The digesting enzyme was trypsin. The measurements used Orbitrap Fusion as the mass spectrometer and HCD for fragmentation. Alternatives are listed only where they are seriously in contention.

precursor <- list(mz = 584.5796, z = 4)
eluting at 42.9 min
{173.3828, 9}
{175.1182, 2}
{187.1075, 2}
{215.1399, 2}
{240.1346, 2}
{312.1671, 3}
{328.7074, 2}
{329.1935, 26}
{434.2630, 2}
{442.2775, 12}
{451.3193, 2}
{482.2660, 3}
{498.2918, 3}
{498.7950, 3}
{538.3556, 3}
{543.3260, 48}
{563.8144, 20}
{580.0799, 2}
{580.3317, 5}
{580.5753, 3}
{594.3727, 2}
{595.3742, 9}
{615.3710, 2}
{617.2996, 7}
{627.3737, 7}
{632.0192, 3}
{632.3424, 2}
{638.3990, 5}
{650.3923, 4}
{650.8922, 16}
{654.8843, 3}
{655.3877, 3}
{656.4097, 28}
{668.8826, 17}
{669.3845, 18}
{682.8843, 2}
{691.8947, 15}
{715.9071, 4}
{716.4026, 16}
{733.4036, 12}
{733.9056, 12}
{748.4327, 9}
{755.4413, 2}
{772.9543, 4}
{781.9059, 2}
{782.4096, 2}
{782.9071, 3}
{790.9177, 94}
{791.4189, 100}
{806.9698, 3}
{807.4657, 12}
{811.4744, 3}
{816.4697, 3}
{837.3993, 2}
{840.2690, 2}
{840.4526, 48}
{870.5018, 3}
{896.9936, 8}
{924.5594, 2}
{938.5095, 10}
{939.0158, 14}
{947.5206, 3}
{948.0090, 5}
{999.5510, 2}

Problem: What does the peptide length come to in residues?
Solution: Peptide length = 20 residues.

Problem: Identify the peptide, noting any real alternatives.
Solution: RPLDRPFLMPIEDVLTIPGR - near certain

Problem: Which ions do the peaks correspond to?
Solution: 175.1182 y1, 329.1935 y3, 442.2775 y4, 543.3260 y5, 656.4097 y6, 328.7074 y6++, 870.5018 y8, 999.5510 y9, 498.2918 b8++, 563.8144 b9++, 668.8826 b11++, 733.4036 b12++, 790.9177 b13++, 840.4526 b14++, 896.9936 b15++, 947.5206 b16++, 632.0192 b16+++, 312.1671 y3-NH3, 638.3990 y6-H2O, 781.9059 b13-H2O++, 782.4096 b13-NH3++, 938.5095 b16-H2O++, 580.0799 parent-H2O++++, 215.1399 LT internal, 498.7950 b8++ isotope, 580.3317 parent-H2O++++ isotope, 669.3845 b11++ isotope, 733.9056 b12++ isotope, 782.9071 b13-NH3++ isotope, 791.4189 b13++ isotope, 939.0158 b16-H2O++ isotope

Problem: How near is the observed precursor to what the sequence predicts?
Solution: theoretical_mz=584.5793; error=+0.5 ppm.

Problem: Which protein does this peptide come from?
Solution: Elongation factor Tu (tuf, A0A0D8FWX0), residues 206 to 225.